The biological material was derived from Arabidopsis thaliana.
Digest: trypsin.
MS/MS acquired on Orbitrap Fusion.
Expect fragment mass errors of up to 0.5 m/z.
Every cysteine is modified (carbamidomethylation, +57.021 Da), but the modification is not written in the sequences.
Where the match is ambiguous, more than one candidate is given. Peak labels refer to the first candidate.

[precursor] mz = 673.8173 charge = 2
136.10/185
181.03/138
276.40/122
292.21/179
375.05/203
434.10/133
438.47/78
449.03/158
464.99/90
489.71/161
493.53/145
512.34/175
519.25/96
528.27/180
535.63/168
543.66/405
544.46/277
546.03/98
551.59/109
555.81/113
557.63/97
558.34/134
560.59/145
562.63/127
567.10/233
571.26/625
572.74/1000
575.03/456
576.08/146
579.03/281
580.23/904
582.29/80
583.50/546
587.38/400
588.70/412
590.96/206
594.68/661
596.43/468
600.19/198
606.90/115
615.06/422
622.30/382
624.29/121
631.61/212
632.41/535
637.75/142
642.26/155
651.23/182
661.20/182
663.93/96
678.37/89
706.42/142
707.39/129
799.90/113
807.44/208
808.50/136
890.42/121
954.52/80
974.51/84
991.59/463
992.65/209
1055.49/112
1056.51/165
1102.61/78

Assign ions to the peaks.
y2 +TR (276.40), y4 +HV (512.34), y6 +GH (706.42), y7 +T (807.44), y8 +M(+15.99) (954.52), y9 +T (1055.49), y9++ (528.27), b2 +YQ (292.21), b5-NH3 (624.29), y3 or b3-H2O (375.05), y7 M+1 (808.50)

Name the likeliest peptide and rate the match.
YQTM(+15.99)TGHHVTR (0.99)

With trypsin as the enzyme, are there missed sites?
No missed cleavages.

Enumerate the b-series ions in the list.
b2.

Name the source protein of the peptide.
Isoleucine--tRNA ligase, cytoplasmic (At4g10320, F4JLM5), residues 72 to 82; number of other genes with the same peptide: 4.